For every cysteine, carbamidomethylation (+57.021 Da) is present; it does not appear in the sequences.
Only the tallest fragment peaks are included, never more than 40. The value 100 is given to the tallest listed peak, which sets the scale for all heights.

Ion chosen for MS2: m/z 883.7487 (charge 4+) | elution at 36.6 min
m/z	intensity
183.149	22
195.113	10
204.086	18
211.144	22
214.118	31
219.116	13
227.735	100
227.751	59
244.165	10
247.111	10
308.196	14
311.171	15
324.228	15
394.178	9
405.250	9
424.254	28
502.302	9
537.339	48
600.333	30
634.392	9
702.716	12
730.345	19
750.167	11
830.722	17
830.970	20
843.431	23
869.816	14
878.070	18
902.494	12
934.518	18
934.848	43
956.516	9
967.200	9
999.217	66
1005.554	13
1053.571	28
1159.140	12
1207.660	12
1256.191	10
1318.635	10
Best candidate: VNPIIPPPPPPPPLPPPQHITGPKPLQDPEVQK [90%]
Modified residues: none
Calculated monoisotopic mass: 3530.9653 Da
Error: +0.1 ppm
Backbone bonds with an ion: 9 of 32
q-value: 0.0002
Residues whose order the peaks leave open: V1-N2, P10-L14, P15-D28, P29-K33
Fragment annotation:
  600.333 y5
  702.716 y19^3
  869.816 y24^3
  934.518 y26^3 +PP
  999.217 y28^3 +PP
  214.118 b2 +VN
  311.171 b3 +P
  424.254 b4 +I
  537.339 b5 +I
  634.392 b6 +P
  308.196 int. IPP
  324.228 int. PII
  405.250 int. IPPP
  502.302 int. PPPPL
  934.848 y26^3 iso1

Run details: Digestion was done with trypsin. Peptides were fragmented with HCD.